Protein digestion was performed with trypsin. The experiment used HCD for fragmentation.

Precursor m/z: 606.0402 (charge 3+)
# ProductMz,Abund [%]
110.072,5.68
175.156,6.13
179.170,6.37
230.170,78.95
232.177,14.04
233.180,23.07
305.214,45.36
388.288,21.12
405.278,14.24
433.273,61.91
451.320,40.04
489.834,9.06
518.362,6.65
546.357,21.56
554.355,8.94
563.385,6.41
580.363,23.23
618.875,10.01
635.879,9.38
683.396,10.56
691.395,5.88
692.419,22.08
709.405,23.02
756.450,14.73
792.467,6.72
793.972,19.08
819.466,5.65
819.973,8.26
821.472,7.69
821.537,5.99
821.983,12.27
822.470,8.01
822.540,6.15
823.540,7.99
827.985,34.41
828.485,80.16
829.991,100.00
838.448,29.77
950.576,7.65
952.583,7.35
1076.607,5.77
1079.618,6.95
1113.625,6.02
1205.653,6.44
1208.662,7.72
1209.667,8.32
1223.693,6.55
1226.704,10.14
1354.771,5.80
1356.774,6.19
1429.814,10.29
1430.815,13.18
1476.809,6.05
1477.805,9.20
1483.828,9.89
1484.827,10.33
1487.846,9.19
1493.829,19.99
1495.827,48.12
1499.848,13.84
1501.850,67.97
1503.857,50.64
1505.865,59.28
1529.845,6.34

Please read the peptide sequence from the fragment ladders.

In neutral form, the 3+ precursor at m/z 606.0402 has a mass of 1815.099 Da.

y fragments, read from the C-terminus, starting with one water and one proton (19.018):
y1 451.320: +432.302 = K(+304.21)
y2 580.363: +129.043 = E
y3 709.405: +129.042 = E
y4 838.448: +129.043 = E
Delta (MH+ - last y): 977.66 = an unread stretch

Reading the b ions from the N-terminus, with a proton (1.007) as the start:
b1 433.273: +432.266 = Q with the terminal +304.21
b2 546.357: +113.084 = L/I

Between the cleavages of b 546.357 and y 838.448, by the precursor mass: 432.31 = K(+304.21)

Answer: the peptide is (+304.21)-QLK(+304.21)EEEK(+304.21), with calculated mass 1815.092 Da. These steps cannot tell L from I.

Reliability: 99%
Peak labels: 305.214 -> whole tag, 405.278 -> a1, 433.273 -> b1, 451.320 -> y1, 489.834 -> b3++, 518.362 -> a2, 546.357 -> b2, 554.355 -> b4++, 580.363 -> y2, 618.875 -> b5++, 635.879 -> y5++, 683.396 -> b6++, 691.395 -> y3-H2O, 692.419 -> y6++, 709.405 -> y3, 838.448 -> y4